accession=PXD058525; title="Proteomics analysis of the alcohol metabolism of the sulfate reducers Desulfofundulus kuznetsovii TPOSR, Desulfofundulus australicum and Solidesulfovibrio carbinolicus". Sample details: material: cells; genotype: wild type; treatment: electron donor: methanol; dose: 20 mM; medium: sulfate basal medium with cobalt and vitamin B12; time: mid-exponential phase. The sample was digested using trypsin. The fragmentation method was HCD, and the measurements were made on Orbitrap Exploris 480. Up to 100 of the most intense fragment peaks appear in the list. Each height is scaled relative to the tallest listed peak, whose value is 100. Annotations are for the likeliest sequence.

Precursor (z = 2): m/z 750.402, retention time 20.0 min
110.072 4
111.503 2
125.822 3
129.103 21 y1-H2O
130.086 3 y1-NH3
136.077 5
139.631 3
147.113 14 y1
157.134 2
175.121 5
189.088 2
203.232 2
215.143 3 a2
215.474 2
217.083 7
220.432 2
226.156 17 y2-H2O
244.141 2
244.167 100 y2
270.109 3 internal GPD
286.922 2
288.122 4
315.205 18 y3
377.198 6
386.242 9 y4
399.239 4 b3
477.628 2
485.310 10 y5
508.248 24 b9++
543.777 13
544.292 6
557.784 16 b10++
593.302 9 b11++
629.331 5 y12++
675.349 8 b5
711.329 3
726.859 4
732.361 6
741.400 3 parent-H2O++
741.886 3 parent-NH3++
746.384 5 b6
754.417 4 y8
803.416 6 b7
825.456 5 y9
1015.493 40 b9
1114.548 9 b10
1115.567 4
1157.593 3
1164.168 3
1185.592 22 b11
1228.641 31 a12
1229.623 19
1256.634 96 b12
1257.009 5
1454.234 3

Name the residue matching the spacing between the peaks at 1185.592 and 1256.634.
The residue matching the gap of 71.042 is alanine (A), residue mass 71.037.

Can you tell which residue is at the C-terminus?
Lysine, written K.

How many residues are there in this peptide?
14 residues.

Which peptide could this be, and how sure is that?
LERFEAGPDVAAPK [0.99]

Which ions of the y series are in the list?
y1, y2, y3, y4, y5, y8, y9 and y12.

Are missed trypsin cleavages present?
1, located after R3.